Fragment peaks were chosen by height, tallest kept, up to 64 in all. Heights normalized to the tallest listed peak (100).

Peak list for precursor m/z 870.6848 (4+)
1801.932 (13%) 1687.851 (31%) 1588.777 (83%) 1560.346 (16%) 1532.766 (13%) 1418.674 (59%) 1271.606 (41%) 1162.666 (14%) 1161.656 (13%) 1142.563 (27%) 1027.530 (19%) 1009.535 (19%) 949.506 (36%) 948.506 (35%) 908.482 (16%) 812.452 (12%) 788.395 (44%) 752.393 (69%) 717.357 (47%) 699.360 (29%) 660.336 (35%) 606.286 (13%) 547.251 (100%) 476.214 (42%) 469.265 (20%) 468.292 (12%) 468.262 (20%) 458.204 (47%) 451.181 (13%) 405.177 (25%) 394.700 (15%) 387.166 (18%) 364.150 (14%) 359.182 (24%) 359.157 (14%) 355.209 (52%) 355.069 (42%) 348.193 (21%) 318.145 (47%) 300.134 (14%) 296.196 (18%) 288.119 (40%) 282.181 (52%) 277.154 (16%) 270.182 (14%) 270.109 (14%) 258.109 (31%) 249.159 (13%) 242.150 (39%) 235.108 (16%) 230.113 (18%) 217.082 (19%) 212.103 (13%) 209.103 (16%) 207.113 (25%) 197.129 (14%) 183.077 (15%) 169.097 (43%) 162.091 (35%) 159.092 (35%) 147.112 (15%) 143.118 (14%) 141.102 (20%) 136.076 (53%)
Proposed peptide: [Acetyl]-FQSAAIGALQEASEAYLVGLFEDTNLC[Carbamidomethyl]AIHAK
Probability correct: 0.99
Not ruled out: none
Elemental formula: C155H239N39O50S | Matched intensity: 67% | Backbone bonds with an ion: 18 of 31 | Protein: Histone H3.3 (H3-3A, P84243) | Location: 85-116 | Protein's organism: Homo sapiens | Neutral mass: 3478.710 Da | Order not shown by the fragments: F1-Q2, L9-L17, G19-L20, T24-N25, C27-A28, H30-A31
Marked peaks:
1801.932 (13%)(none) 1687.851 (31%)(y15) 1588.777 (83%)(y14) 1560.346 (16%)(none) 1532.766 (13%)(none) 1418.674 (59%)(y12) 1271.606 (41%)(y11) 1162.666 (14%)(none) 1161.656 (13%)(none) 1142.563 (27%)(y10) 1027.530 (19%)(y9) 1009.535 (19%)(none) 949.506 (36%)(none) 948.506 (35%)(none) 908.482 (16%)(none) 812.452 (12%)(y7) 788.395 (44%)(b8) 752.393 (69%)(none) 717.357 (47%)(b7) 699.360 (29%)(y6) 660.336 (35%)(b6) 606.286 (13%)(none) 547.251 (100%)(b5) 476.214 (42%)(b4) 469.265 (20%)(none) 468.292 (12%)(y4) 468.262 (20%)(none) 458.204 (47%)(b4-H2O) 451.181 (13%)(int(SEAY)) 405.177 (25%)(b3) 394.700 (15%)(none) 387.166 (18%)(b3-H2O) 364.150 (14%)(int(EAY)) 359.182 (24%)(none) 359.157 (14%)(int(ASEA)) 355.209 (52%)(y3) 355.069 (42%)(none) 348.193 (21%)(int(AYL)) 318.145 (47%)(b2) 300.134 (14%)(b2-H2O) 296.196 (18%)(none) 288.119 (40%)(int(EAS)) 282.181 (52%)(none) 277.154 (16%)(int(YL)) 270.182 (14%)(int(LVG)) 270.109 (14%)(int(EAS-H2O)) 258.109 (31%)(int(QE)) 249.159 (13%)(int(YL-CO)) 242.150 (39%)(int(LQ)) 235.108 (16%)(int(AY)) 230.113 (18%)(int(SAA)) 217.082 (19%)(int(SE)) 212.103 (13%)(int(SAA-H2O)) 209.103 (16%)(int(HA)) 207.113 (25%)(int(AY-CO)) 197.129 (14%)(none) 183.077 (15%)(none) 169.097 (43%)(none) 162.091 (35%)(a1) 159.092 (35%)(none) 147.112 (15%)(y1) 143.118 (14%)(none) 141.102 (20%)(none) 136.076 (53%)(imm(Y))

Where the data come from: The sample comes from Homo sapiens. Sample conditions: clinical group: histologically normal; time: fetal; material: heart; extract: SDS-PAGE gel protein fractionation; method: gel fractionation, LTQ Orbitrap Velos; fraction: 22. Digestion protease: trypsin. The fragments were produced by HCD.